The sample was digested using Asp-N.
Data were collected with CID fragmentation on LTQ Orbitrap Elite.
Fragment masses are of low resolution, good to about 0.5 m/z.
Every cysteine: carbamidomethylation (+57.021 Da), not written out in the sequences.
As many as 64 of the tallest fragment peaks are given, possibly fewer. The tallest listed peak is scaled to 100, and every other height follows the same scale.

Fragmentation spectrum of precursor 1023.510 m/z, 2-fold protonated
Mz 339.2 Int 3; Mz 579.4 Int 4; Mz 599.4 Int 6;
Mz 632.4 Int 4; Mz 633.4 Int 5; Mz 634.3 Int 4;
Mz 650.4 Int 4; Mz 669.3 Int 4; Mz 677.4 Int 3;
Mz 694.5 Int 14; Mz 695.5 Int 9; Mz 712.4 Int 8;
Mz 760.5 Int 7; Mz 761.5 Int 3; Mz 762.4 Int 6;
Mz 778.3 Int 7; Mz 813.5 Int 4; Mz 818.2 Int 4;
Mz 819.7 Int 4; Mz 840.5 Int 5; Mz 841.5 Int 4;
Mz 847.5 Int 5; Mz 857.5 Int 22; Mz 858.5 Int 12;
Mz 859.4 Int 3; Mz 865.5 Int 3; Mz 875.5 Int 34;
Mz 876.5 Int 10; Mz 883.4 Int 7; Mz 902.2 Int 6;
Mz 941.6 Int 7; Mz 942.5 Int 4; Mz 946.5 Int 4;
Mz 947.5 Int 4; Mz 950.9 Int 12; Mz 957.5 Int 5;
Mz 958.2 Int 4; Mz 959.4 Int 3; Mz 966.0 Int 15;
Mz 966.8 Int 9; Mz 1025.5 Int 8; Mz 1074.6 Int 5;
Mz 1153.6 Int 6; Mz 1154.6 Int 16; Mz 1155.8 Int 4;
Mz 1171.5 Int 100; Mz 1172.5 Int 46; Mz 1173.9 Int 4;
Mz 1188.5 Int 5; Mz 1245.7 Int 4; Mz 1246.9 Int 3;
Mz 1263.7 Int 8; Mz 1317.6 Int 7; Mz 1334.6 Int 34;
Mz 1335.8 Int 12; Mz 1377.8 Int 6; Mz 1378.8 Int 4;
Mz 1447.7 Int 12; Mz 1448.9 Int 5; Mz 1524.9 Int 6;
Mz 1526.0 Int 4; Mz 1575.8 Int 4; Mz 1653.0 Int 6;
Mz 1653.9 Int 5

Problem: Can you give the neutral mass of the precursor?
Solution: (m/z − 1.00728) × 2 = 2045.005 Da.

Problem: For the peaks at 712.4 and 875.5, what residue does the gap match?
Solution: Gap of 163.1 observed, consistent with residue mass 163.1 for tyrosine (Y).

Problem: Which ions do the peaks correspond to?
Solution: 339.2 b3-H2O, 599.4 b5, 669.3 y5, 694.5 b6-H2O, 712.4 b6, 847.5 a7, 857.5 b7-H2O, 875.5 b7, 876.5 b7+i, 946.5 y7, 950.9 b15²⁺, 966.0 y15²⁺, 1074.6 y8, 1153.6 y9-H2O, 1154.6 y9-NH3, 1155.8 y9-NH3+i, 1171.5 y9, 1172.5 y9+i, 1245.7 b10-H2O, 1263.7 b10, 1317.6 y10-NH3, 1334.6 y10, 1335.8 y10+i, 1377.8 b11, 1378.8 b11+i, 1447.7 y11, 1448.9 y11+i, 1524.9 b12, 1526.0 b12+i, 1575.8 y12, 1653.0 b13, 1653.9 b13+i

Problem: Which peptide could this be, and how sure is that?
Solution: {"DKLNKLYPKYNFQSCQ": "99%"}